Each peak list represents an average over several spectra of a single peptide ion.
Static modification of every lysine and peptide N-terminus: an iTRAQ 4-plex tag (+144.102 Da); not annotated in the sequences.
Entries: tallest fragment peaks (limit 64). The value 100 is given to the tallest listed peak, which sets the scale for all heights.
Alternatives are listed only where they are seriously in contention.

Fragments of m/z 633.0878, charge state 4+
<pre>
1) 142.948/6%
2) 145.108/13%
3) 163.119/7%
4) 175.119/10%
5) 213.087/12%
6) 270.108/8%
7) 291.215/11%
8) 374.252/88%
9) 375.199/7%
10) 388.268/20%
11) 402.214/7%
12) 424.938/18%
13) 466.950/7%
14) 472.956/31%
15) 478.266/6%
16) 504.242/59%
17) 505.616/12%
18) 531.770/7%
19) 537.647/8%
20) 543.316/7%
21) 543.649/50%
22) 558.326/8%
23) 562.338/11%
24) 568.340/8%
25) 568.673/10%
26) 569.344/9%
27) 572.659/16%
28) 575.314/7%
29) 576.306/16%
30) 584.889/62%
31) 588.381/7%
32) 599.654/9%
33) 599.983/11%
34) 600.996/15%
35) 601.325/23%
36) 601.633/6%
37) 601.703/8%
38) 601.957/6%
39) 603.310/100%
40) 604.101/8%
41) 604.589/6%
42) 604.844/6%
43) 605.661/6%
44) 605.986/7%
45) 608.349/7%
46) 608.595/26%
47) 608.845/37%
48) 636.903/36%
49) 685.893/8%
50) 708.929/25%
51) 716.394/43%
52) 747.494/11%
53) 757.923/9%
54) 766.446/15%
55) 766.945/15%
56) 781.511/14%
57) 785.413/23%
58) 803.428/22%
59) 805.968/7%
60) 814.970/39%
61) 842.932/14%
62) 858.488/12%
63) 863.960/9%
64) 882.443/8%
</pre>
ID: TEEVLSPDGSPSKS[Phospho]PSKK
Reliability: likely, 80%
Runners-up: TEEVLSPDGSPS[Phospho]KSPSKK [long shot, 15%]
Localization is not certain.
Labelled peaks for the leading candidate:
* 603.31 = b4
* 374.25 = y4++
* 504.24 = b3
* 716.39 = b5
* 814.97 = y12-H3PO4++
* 608.85 = p-H3PO4++++ isotope
* 636.90 = y8-H3PO4++
* 608.60 = p-H3PO4++++
* 708.93 = y10-H3PO4++
* 785.41 = b6-H2O
* 803.43 = b6
* 576.31 = y12+++
* 766.95 = y11-H3PO4++ isotope
* 766.45 = y11-H3PO4++
* 842.93 = b14-H3PO4++
* 145.11 = intact tag
* 858.49 = y13-H3PO4++
* 213.09 = int. PD
* 505.62 = y10+++
* 291.22 = y1
* 747.49 = y4
* 863.96 = y12++
* 757.92 = y10++
* 685.89 = y8++
* 270.11 = int. PDG
* 575.31 = a4
* 375.20 = b2
* 588.38 = y7-H3PO4++

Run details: The sample material stems from Mus musculus. The experiment used HCD for fragmentation.